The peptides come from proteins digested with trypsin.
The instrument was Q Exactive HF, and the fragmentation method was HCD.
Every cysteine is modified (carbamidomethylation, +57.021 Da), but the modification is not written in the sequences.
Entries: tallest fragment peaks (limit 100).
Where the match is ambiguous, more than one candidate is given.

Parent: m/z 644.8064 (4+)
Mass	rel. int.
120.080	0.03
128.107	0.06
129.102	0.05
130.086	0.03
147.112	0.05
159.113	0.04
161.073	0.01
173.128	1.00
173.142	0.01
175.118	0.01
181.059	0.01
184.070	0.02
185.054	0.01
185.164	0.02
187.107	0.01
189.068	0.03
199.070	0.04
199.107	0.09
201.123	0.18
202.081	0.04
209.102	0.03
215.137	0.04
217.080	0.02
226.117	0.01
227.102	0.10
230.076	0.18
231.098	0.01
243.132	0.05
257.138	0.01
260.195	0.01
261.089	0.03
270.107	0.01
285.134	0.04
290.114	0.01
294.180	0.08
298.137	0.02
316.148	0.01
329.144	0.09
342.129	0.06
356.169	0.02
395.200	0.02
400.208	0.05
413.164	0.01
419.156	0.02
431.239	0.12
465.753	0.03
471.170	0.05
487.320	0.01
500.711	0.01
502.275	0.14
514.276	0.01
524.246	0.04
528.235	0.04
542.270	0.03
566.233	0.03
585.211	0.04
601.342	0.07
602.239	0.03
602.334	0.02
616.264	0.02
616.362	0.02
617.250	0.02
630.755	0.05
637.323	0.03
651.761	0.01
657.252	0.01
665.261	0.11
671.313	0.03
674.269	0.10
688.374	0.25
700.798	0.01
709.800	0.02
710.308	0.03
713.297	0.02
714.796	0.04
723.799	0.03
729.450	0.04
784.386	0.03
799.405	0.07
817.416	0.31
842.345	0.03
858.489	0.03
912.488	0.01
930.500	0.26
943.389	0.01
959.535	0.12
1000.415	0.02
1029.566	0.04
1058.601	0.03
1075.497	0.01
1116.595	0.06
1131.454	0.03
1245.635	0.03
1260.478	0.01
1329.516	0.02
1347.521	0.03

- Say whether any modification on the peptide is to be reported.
  No modification to report.

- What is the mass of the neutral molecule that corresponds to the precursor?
  M = (m/z − 1.00728) × 4 = 2575.196 Da.

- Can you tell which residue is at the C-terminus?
  Lysine, K.

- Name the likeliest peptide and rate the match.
  1. SLPEDENKETGMESVIESVAHFK [high, 99%]

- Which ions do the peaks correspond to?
  120.080 (immonium F), 129.102 (y1-H2O), 130.086 (y1-NH3), 147.112 (y1), 159.113 (SV-CO internal), 161.073 (GM-CO internal), 173.128 (a2), 187.107 (SV internal), 189.068 (GM internal), 199.070 (ES-H2O internal), 199.107 (PE-CO internal), 201.123 (b2), 209.102 (AH internal), 215.137 (IE-CO internal), 217.080 (ES internal), 227.102 (PE internal), 231.098 (ET internal), 243.132 (IE internal), 257.138 (HF-CO internal), 261.089 (ME internal), 285.134 (HF internal), 290.114 (TGM internal), 294.180 (y2), 298.137 (ESV-H2O internal), 316.148 (ESV internal), 342.129 (PED internal), 356.169 (AHF internal), 395.200 (SVAH internal), 400.208 (y7-H2O(2+)), 419.156 (ETGM internal), 431.239 (y3), 465.753 (y8(2+)), 471.170 (PEDE internal), 502.275 (y4), 585.211 (PEDEN internal), 601.342 (y5), 688.374 (y6), 799.405 (y7-H2O), 817.416 (y7), 912.488 (y8-H2O), 930.500 (y8), 1029.566 (y9), 1075.497 (y19(2+)), 1116.595 (y10), 1245.635 (y11)

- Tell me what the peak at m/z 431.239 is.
  m/z 431.239 is due to y3, that is, the last 3 residues (HFK), charge 1+.

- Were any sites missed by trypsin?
  Yes, 1; the enzyme did not cut after K8.